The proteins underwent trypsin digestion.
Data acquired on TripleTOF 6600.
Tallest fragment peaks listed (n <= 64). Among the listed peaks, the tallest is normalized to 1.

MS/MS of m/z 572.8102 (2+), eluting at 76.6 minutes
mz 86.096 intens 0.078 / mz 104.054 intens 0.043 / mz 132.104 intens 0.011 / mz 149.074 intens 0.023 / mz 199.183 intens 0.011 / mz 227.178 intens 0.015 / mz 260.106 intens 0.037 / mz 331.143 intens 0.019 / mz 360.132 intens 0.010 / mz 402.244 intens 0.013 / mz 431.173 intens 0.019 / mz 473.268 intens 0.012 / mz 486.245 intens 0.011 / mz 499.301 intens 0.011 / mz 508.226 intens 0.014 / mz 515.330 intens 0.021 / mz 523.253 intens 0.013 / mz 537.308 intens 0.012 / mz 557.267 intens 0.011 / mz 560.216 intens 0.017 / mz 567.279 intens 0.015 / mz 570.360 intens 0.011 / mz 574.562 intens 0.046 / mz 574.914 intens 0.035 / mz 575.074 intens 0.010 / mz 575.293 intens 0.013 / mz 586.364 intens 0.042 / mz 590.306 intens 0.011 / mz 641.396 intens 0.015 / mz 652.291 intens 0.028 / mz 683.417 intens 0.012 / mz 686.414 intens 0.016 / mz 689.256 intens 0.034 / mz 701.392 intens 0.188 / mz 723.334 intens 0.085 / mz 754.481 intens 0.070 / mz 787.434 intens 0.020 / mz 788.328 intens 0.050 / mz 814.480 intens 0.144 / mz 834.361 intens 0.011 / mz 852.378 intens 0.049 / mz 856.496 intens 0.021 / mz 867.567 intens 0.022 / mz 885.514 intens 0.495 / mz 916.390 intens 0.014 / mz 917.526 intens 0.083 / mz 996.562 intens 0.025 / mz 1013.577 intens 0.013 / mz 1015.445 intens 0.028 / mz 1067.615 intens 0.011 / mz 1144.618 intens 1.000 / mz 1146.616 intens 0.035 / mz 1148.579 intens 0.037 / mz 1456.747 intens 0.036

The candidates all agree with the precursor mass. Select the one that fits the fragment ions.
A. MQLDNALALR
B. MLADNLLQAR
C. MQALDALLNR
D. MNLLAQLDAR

MQALDALLNR, labeled C. Series b and y, matched ions: 3 for A, 1 for B, 9 for C and 1 for D.

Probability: 0.90
Runners-up: MQAIDALLNR - 0.05
Marked peaks, taking the likeliest candidate:
ion	m/z
L/I immonium	86.10
M immonium	104.05
b2	260.11
b3	331.14
y3	402.24
y4	515.33
y5	586.36
y6	701.39
y7	814.48
y8	885.51
y9-NH3	996.56
y9	1013.58
p	1144.62